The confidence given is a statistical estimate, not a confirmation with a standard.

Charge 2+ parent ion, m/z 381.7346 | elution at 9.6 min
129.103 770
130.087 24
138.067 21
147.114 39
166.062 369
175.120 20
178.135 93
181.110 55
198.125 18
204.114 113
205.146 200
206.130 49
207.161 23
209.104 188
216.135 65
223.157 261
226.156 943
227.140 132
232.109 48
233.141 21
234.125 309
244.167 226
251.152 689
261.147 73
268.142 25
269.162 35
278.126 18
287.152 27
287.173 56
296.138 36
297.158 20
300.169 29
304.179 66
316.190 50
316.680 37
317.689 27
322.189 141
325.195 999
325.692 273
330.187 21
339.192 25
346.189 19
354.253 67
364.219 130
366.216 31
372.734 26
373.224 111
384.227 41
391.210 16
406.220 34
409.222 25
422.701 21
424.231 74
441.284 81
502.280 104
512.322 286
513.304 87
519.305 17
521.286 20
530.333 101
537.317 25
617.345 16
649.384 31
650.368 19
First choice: unassigned
Precursor neutral mass: 761.455 Da

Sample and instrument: Protease used: trypsin. How were the spectra acquired? On Orbitrap Exploris 480, using HCD.